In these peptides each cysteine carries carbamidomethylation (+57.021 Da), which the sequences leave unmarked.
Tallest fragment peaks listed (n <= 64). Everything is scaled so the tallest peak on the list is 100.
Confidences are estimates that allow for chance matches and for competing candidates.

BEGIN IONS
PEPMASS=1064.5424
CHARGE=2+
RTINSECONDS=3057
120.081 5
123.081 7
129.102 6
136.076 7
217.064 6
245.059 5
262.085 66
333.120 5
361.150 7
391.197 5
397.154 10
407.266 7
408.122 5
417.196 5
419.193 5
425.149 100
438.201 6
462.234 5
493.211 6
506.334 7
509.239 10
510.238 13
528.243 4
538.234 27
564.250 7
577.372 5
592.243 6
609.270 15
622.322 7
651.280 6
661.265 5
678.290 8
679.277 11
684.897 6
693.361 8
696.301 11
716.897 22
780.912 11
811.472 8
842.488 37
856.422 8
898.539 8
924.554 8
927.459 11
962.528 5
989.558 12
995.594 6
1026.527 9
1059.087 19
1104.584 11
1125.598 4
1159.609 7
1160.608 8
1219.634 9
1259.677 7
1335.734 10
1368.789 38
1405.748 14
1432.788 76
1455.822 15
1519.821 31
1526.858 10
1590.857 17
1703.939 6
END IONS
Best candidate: M[Oxidation]NYLASPPLVVAYAIAGSM[Oxidation]K, 0.99
Monoisotopic mass: 2127.0744 Da
Source protein: Aconitate hydratase (acnA, A0ABY3H1X5)
Species: Streptomyces albidoflavus
Stretches of unproven order: M1-N2, P8-L9, G17-K20
Assignments:
- 438.201: y4+
- 509.239: y5+
- 622.322: y6+
- 693.361: y7+
- 856.422: y8+
- 927.459: y9+
- 1026.527: y10+
- 1125.598: y11+
- 1335.734: y13+
- 1432.788: y14+
- 716.897: y14++
- 1519.821: y15+
- 1590.857: y16+
- 1703.939: y17+
- 262.085: b2+
- 425.149: b3+
- 538.234: b4+
- 609.270: b5+
- 696.301: b6+
- 129.102: y1-H2O+
- 962.528: y10-CH4SO+
- 1368.789: y14-CH4SO+
- 684.897: y14-CH4SO++
- 1455.822: y15-CH4SO+
- 1526.858: y16-CH4SO+
- 245.059: b2-NH3+
- 361.150: b3-CH4SO+
- 408.122: b3-NH3+
- 592.243: b5-NH3+
- 678.290: b6-H2O+
- 679.277: b6-NH3+
- 397.154: a3+
- 510.238: a4+
- 391.197: NYL internal
- 407.266: PPLV internal
- 462.234: NYLA internal
- 506.334: PPLVV internal
- 577.372: PPLVVA internal
- 136.076: immonium Y

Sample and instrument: Digestion: trypsin. Mass spectrometer Orbitrap Exploris 480, fragmentation HCD.